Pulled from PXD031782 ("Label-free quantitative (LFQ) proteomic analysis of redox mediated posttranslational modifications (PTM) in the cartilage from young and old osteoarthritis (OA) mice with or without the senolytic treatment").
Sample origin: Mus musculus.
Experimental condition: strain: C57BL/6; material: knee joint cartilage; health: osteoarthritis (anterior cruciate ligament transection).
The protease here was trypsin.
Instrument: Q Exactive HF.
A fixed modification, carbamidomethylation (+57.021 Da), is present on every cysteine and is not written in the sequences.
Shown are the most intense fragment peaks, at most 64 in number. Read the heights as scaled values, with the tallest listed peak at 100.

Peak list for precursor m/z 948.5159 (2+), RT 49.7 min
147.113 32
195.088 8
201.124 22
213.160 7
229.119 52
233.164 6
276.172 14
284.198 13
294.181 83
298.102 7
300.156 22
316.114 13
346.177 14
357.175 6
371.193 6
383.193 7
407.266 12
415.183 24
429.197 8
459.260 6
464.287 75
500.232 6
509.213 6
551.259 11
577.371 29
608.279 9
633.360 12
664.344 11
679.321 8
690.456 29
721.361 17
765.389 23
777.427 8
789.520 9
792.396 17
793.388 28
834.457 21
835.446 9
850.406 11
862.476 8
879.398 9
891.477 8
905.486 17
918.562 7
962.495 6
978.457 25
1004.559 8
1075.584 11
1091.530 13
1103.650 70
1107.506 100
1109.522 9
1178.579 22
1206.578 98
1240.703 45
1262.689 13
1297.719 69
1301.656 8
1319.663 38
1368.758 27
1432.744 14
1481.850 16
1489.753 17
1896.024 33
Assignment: VEADLAGHGQEVLIGLFK - confident
Formula: C86H138N22O26
Precursor error: +1.0 ppm
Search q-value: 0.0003
Source protein: Myoglobin (Mb, P04247)
Observed mass: 1895.017 Da
Residues whose order the peaks leave open: V1-E2
Assigned peaks: 147.113 = y1; 195.088 = internal-GH; 201.124 = a2; 213.160 = internal-VL; 229.119 = b2; 276.172 = y2-H2O; 284.198 = internal-LIG; 294.181 = y2; 298.102 = internal-EAD-H2O; 300.156 = b3; 316.114 = internal-EAD; 357.175 = internal-QEV; 371.193 = internal-ADLA; 407.266 = y3; 415.183 = b4; 429.197 = internal-EADL; 464.287 = y4; 577.371 = y5; 690.456 = y6; 765.389 = a8; 789.520 = y7; 793.388 = b8; 834.457 = y16(2+); 850.406 = b9; 918.562 = y8; 978.457 = b10; 1103.650 = y10; 1107.506 = b11; 1178.579 = a12; 1206.578 = b12; 1240.703 = y11; 1297.719 = y12; 1301.656 = b13-H2O; 1319.663 = b13; 1368.758 = y13; 1432.744 = b14; 1481.850 = y14; 1489.753 = b15; 1896.024 = prec